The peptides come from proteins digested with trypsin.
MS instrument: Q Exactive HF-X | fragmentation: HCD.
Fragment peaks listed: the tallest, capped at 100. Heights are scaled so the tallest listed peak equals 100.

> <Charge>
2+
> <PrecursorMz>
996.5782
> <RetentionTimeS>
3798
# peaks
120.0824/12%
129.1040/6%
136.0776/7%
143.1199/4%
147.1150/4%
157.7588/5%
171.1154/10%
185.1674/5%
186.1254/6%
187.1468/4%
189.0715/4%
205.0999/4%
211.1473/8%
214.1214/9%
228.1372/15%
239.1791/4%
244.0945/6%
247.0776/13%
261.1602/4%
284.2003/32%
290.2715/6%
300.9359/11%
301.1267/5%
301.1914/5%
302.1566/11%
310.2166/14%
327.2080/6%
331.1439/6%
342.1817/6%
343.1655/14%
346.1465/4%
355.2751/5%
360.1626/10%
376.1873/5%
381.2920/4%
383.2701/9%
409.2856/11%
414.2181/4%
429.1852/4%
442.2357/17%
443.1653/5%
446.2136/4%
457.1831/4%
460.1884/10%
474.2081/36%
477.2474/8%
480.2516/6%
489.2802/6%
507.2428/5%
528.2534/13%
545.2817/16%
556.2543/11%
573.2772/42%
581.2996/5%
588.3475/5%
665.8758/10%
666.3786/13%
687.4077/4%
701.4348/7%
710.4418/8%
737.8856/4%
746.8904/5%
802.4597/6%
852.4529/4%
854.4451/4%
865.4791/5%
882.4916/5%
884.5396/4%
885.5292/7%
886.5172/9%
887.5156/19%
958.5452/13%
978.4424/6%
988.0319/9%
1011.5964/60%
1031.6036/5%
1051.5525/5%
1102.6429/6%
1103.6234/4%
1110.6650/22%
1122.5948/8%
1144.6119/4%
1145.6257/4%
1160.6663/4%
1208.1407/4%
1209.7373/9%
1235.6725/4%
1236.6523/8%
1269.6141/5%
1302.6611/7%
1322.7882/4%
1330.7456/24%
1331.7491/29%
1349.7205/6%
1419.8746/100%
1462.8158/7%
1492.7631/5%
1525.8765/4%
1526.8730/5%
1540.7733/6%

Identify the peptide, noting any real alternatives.
MDLNVPLVVPQVNELALK
Est. probability: 99%

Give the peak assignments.
y1 +K = 147.1150; y6 = 687.4077; y9 +PQV = 1011.5964; y10 +V = 1110.6650; y11 +V = 1209.7373; y13 +PL = 1419.8746; y13++ = 710.4418; b2 +MD = 247.0776; b3 +L = 360.1626; b4 +N = 474.2081; b5 +V = 573.2772; b8 +PLV = 882.4916; y1-H2O = 129.1040; y13-H2O++ = 701.4348; b4-NH3 = 457.1831; b5-NH3 = 556.2543; a4 = 446.2136; a5 = 545.2817; int VPL = 310.2166; int LNV = 327.2080; int QVN = 342.1817; int DLN = 343.1655; int VPLV = 409.2856; int DLNV = 442.2357

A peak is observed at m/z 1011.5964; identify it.
It is y9 at m/z 1011.5964: the last 9 residues (PQVNELALK), charge 1+.